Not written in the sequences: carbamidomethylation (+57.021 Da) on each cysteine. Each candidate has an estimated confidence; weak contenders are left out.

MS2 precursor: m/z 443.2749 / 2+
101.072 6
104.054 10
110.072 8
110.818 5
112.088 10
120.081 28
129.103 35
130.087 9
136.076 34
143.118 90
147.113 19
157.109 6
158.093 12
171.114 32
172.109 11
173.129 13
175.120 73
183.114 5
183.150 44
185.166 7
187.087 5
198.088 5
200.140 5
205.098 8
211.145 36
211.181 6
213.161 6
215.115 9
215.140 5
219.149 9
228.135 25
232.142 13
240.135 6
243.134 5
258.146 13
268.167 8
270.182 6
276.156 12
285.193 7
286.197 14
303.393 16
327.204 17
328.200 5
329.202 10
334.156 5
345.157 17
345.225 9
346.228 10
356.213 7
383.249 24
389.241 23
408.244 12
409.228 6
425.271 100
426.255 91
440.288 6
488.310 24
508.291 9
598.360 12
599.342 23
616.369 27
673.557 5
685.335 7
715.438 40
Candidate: GLVQVLEK
Chance of being right: 0.99
Theoretical neutral mass: 884.5331 Da | Precursor error: +2.4 ppm | Bond coverage: 6 of 7 | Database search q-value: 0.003 | Species: Drosophila melanogaster
Peak labels:
y1: 147.113
y2: 276.156
y3: 389.241
y4: 488.310
y5: 616.369
y6: 715.438
b2: 171.114
b3: 270.182
y1-H2O: 129.103
y1-NH3: 130.087
y2-H2O: 258.146
y5-H2O: 598.360
y5-NH3: 599.342
a2: 143.118
internal VQV: 327.204
internal LVQV: 440.288
Imm-Q: 101.072

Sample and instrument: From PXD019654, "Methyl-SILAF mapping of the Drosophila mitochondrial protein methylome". The sample is from Drosophila melanogaster. The digest was prepared with trypsin. The technique used to fragment the peptides was HCD.